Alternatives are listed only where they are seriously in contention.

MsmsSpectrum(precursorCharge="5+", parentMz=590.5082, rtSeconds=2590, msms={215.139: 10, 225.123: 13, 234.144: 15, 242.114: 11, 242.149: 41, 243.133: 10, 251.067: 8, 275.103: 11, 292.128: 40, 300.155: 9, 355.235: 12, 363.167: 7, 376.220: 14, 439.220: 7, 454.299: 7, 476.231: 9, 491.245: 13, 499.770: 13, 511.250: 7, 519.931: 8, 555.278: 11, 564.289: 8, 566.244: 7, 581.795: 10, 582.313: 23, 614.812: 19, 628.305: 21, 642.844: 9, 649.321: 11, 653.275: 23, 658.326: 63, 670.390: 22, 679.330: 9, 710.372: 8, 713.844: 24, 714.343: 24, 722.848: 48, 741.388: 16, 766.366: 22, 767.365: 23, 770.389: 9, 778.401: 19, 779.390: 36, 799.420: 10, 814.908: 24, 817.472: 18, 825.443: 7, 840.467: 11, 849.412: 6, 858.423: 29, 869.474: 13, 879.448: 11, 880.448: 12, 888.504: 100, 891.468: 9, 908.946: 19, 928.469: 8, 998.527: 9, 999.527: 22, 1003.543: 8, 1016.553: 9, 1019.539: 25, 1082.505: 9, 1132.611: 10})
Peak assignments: -
Leading candidate: not identified
Neutral mass: 2947.505 Da

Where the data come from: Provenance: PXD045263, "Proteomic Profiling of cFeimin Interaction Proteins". The sample originates from Homo sapiens. Sample details: strain: HSkMC; material: skeletal muscle cells; genotype: overexpression of Flag-tagged cFeimin; treatment: adenoviral infection; bait Flag-cFeimin; time: 48 h differentiation; extract: anti-Flag (DYKDDDK) agarose pull-down; fraction: gel region 75-150 kDa. Digestion enzyme: trypsin. MS instrument: Orbitrap Fusion | fragmentation: HCD.